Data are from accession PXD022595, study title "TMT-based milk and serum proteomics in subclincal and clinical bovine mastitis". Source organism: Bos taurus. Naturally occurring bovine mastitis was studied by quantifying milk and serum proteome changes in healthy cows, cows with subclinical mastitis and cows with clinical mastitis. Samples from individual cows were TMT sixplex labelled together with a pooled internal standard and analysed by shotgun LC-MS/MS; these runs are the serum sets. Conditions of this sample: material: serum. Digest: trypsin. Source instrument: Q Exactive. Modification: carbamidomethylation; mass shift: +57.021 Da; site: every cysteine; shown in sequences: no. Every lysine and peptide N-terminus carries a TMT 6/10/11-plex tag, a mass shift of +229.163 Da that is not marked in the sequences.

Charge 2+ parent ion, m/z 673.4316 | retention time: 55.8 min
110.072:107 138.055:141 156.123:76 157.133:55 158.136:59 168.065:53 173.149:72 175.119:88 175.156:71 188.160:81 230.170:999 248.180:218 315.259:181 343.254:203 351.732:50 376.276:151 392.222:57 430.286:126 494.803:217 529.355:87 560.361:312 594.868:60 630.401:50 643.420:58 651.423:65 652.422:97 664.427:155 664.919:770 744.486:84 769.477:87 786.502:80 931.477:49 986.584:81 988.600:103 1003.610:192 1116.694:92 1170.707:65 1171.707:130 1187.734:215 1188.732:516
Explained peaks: 230.170 is tag ion | 315.259 is a1 | 343.254 is b1 | 376.276 is y1 | 430.286 is b2 | 529.355 is b3 | 560.361 is y3 | 630.401 is b4 | 664.427 is precursor-H2O 2+ | 664.919 is precursor-NH3 2+ | 769.477 is b5-NH3 | 786.502 is b5 | 986.584 is y7-NH3 | 1003.610 is y7
Peptide call: ISVTRPSK
ID confidence: 99%
Chemical formula: C54[13C]8H110N14[15N]2O16; Theoretical neutral mass: 1344.8495 Da; Mass error: -0.6 ppm; Share of listed intensity explained: 55%; Bonds covered: 6 of 7; Species: Bos taurus